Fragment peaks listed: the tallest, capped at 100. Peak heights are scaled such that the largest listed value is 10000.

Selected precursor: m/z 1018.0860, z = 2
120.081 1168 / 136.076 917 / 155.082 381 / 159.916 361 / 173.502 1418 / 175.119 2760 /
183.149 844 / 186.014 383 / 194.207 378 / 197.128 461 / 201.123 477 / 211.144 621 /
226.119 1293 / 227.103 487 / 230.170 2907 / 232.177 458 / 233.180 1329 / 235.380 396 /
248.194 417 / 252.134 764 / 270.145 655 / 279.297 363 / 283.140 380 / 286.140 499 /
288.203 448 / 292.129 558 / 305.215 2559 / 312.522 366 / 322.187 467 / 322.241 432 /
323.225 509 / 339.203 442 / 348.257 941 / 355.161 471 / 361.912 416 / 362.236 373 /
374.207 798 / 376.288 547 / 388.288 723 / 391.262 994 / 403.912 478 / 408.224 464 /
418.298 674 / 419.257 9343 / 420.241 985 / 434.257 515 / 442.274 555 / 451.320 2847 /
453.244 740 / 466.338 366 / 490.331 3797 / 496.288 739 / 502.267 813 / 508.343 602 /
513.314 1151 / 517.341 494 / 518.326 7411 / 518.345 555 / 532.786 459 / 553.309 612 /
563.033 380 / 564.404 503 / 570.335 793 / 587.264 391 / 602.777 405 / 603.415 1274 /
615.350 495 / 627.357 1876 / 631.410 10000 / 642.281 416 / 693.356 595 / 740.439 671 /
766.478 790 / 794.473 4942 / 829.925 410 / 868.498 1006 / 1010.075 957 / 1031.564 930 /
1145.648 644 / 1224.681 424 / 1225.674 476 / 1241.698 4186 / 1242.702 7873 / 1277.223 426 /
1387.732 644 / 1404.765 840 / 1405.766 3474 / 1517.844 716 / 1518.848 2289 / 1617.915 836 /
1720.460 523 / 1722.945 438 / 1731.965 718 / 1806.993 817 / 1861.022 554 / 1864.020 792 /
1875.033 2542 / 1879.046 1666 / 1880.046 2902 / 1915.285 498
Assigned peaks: 136.076 = immonium Y; 155.082 = GP internal; 175.119 = y1; 183.149 = PL-CO internal; 211.144 = PL internal; 226.119 = PQ internal; 283.140 = GPQ internal; 288.203 = y2; 292.129 = YQ internal; 305.215 = cleaved tag; 339.203 = PQL internal; 374.207 = LYP internal; 391.262 = a1; 419.257 = b1; 490.331 = a2; 496.288 = y4-NH3; 502.267 = PLYQ internal; 513.314 = y4; 518.326 = b2; 553.309 = y5-NH3; 570.335 = y5; 603.415 = a3; 615.350 = PLYQL internal; 627.357 = y6; 631.410 = b3; 740.439 = y7; 766.478 = a4; 794.473 = b4; 868.498 = y8; 1031.564 = y9; 1224.681 = y11-NH3; 1225.674 = y11-NH3 isotope; 1241.698 = y11; 1387.732 = y12-NH3; 1404.765 = y12; 1517.844 = y13
Peptide call: [+304.2071]-NVLYPLYQLGGPQLR
Assignment confidence: very strong, 99%
PTMs: a TMTpro tag on the N-terminus
Elemental formula: C89[13C]7H152N22[15N]2O24
Precursor mass error: -0.6 ppm
Share of listed intensity explained: 53%
Cleavages seen: 12 of 14
Taxon: Rattus norvegicus
Measured neutral mass: 2034.157 Da

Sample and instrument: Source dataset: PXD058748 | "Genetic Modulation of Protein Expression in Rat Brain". The sample was obtained from Rattus norvegicus. The sample: material: whole brain. Enzyme: trypsin. The spectra come from Orbitrap Fusion, and fragmentation was by HCD.